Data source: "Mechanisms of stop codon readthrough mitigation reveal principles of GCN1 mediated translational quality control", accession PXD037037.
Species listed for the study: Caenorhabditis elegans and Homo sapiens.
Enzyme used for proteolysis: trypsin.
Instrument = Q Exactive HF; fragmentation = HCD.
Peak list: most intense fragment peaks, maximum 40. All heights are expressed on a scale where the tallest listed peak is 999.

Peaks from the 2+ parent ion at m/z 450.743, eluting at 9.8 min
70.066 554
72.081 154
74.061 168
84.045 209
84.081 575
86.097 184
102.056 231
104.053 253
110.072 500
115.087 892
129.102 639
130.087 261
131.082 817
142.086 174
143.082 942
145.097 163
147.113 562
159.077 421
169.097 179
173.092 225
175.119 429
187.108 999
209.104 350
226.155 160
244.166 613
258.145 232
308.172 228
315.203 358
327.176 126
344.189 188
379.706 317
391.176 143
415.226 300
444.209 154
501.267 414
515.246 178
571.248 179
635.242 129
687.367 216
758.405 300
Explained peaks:
- b2, 143.08
- a2, 115.09
- y1-H2O, 129.10
- y2, 244.17
- immonium K-NH3, 84.08
- y1, 147.11
- immonium P, 70.07
- y5, 501.27
- y3, 315.20
- y7^2, 379.71
- y8^2, 415.23
- y7, 758.41
- y1-NH3, 130.09
- int. AK(+58.01), 258.15
- y6, 687.37
- y6^2, 344.19
- int. AP, 169.10
- y2-H2O, 226.16
- int. AK(+58.01)AD, 444.21
Likeliest peptide: AAAK(+58.01)ADAPK [75%]